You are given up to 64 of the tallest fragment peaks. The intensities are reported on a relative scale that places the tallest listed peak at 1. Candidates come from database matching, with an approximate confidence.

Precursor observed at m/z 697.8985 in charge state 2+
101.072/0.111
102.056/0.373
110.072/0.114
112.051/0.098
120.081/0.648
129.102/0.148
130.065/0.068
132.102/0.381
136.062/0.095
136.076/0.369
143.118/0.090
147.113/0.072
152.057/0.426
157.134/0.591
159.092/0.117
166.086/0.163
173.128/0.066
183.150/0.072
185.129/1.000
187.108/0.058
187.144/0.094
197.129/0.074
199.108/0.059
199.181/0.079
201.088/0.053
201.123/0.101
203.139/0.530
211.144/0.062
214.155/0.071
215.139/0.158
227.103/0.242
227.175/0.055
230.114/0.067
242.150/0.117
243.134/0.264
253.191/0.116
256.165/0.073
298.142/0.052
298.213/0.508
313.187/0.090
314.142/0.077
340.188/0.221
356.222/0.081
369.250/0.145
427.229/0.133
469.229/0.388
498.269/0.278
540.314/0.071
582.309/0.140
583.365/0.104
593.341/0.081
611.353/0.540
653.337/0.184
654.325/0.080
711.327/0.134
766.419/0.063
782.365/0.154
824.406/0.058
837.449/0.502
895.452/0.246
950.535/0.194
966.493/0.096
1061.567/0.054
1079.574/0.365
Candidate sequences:
1. ALIAGGGAPEIELAL 99%
Modifications: none; Molecular formula: C63H107N15O20; Calculated monoisotopic mass: 1393.7817 Da; Precursor error: +0.5 ppm; Bond coverage: 10 of 14; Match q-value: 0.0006; Protein: T-complex protein 1 subunit delta (Cct4, P80315); Residues: 420-434; Peptide ends: one end was not made by the enzyme; Residues the ladder does not order: A1-L2, P9-E10
Peaks accounted for:
- 102.056: Imm-E
- 132.102: y_1
- 157.134: a_2
- 185.129: b_2
- 199.108: internal PE-CO
- 199.181: internal LI-CO
- 203.139: y_2
- 215.139: internal EI-CO
- 227.103: internal PE
- 227.175: internal LI
- 242.150: internal IAG
- 243.134: internal EI
- 298.142: internal APE
- 298.213: b_3
- 340.188: internal PEI
- 369.250: b_4
- 469.229: internal PEIE
- 540.314: b_7
- 593.341: b_8-H2O
- 611.353: b_8
- 837.449: b_10
- 950.535: b_11
- 1061.567: b_12-H2O
- 1079.574: b_12

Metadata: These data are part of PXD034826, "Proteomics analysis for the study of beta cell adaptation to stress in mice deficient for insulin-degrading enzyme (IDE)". The sample was prepared from Mus musculus. Islets (~100 per mouse) lysed in RIPA, ethanol-precipitated, reduced/alkylated (TCEP/CAA), trypsin digested; nanoLC on 50 cm C18 column, 180 min gradient, Q Exactive Plus, top-10 data-dependent HCD, triplicate injections. The digestion used trypsin. Charge deconvolution was applied to those fragments whose charge was readable.